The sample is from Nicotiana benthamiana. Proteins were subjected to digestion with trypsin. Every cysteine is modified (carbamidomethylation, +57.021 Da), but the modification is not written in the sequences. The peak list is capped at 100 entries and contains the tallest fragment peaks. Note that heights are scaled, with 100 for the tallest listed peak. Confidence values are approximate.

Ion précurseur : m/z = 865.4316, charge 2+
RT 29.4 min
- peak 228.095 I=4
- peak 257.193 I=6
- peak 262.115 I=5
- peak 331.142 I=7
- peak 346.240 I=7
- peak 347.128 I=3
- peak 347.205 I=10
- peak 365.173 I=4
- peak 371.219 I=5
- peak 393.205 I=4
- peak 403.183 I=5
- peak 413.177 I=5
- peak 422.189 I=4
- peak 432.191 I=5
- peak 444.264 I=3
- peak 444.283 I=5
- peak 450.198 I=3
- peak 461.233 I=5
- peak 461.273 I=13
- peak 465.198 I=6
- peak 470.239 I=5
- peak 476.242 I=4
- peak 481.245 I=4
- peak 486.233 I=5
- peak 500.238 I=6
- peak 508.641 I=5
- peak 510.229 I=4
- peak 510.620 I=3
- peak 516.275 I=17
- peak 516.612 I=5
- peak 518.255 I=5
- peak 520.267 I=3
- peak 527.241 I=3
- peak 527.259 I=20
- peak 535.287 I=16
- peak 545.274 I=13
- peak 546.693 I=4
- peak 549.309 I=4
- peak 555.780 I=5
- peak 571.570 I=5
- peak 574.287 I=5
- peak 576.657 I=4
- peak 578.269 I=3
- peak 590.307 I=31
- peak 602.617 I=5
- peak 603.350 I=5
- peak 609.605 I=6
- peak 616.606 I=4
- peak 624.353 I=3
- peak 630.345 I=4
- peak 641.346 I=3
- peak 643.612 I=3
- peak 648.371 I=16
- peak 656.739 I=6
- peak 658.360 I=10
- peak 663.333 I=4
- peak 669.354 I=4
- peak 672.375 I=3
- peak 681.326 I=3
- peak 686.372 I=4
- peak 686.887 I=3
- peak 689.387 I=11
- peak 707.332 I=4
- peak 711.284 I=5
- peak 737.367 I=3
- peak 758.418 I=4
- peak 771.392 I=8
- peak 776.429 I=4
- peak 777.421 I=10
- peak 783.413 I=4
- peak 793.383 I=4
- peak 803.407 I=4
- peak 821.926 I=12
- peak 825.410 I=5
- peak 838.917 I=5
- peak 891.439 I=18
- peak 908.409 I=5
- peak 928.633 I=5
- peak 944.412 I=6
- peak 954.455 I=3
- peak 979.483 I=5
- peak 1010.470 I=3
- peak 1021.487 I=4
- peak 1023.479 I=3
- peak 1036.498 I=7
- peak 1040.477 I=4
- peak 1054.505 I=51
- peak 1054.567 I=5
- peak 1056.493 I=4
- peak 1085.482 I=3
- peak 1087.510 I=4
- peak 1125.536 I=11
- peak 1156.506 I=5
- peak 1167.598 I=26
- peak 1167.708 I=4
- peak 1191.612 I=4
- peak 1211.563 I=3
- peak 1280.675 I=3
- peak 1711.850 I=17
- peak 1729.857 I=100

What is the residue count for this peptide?
It has 16 residues.

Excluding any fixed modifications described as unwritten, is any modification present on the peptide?
Yes (deamidation on N13).

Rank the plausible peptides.
STGFGLIYDSVEN(deam)AKK
Probability correct: 0.98

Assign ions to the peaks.
228.095 [b3-H2O] | 346.240 [y3] | 432.191 [b5-H2O] | 450.198 [b5] | 461.273 [y4] | 465.198 [internal YDSV] | 545.274 [b6-H2O] | 590.307 [y5] | 658.360 [b7-H2O] | 669.354 [y12^2+] | 689.387 [y6] | 758.418 [y7-H2O] | 771.392 [y14^2+] | 776.429 [y7] | 821.926 [y15^2+] | 891.439 [y8] | 954.455 [b9] | 1023.479 [b10-H2O] | 1036.498 [y9-H2O] | 1054.505 [y9] | 1167.598 [y10] | 1280.675 [y11] | 1729.857 [prec]

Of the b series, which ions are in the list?
b5 and b9.